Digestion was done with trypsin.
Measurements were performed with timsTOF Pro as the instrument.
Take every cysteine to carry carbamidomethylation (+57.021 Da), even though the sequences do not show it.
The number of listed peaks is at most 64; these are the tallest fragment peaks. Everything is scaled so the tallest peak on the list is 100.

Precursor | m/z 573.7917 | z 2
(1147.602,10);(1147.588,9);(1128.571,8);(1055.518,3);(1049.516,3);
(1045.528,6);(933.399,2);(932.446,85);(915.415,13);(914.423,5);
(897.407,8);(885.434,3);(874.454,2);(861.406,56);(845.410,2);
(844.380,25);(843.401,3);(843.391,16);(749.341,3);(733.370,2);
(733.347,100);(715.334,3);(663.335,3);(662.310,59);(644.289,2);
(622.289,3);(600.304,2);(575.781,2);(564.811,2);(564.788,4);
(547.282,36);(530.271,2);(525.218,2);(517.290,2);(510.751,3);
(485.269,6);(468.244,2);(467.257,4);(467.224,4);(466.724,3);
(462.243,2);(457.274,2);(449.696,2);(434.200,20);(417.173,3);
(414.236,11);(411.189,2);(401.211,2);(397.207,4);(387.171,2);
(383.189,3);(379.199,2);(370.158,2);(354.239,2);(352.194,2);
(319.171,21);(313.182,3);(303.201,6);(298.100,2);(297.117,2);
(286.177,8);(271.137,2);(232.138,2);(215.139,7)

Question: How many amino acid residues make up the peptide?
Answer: 11 residues long.

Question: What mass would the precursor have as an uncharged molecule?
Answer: Applying (m/z − 1.00728) × 2 yields 1145.569 Da.

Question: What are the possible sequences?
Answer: TLAQADLDSGR (confidence 99%)

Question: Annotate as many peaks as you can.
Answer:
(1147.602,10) n/a;(1147.588,9) n/a;(1128.571,8) n/a;(1055.518,3) n/a;(1049.516,3) n/a;
(1045.528,6) y10;(933.399,2) n/a;(932.446,85) y9;(915.415,13) y9-NH3;(914.423,5) y9-H2O;
(897.407,8) n/a;(885.434,3) n/a;(874.454,2) n/a;(861.406,56) y8;(845.410,2) n/a;
(844.380,25) y8-NH3;(843.401,3) n/a;(843.391,16) y8-H2O;(749.341,3) n/a;(733.370,2) n/a;
(733.347,100) y7;(715.334,3) y7-H2O;(663.335,3) n/a;(662.310,59) y6;(644.289,2) y6-H2O;
(622.289,3) n/a;(600.304,2) b6;(575.781,2) n/a;(564.811,2) n/a;(564.788,4) precursor-H2O^2;
(547.282,36) y5;(530.271,2) n/a;(525.218,2) n/a;(517.290,2) n/a;(510.751,3) n/a;
(485.269,6) b5;(468.244,2) b5-NH3;(467.257,4) b5-H2O;(467.224,4) n/a;(466.724,3) y9^2;
(462.243,2) n/a;(457.274,2) a5;(449.696,2) n/a;(434.200,20) y4;(417.173,3) y4-NH3;
(414.236,11) b4;(411.189,2) n/a;(401.211,2) n/a;(397.207,4) b4-NH3;(387.171,2) n/a;
(383.189,3) n/a;(379.199,2) n/a;(370.158,2) n/a;(354.239,2) n/a;(352.194,2) n/a;
(319.171,21) y3;(313.182,3) n/a;(303.201,6) n/a;(298.100,2) n/a;(297.117,2) n/a;
(286.177,8) b3;(271.137,2) n/a;(232.138,2) y2;(215.139,7) b2

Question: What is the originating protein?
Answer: LysR-family transcriptional regulator (CCNA_01174, A0A0H3C7A7), residues 252 to 262.

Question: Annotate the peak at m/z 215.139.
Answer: m/z 215.139 = b2; the first 2 residues (TL), charge 1+.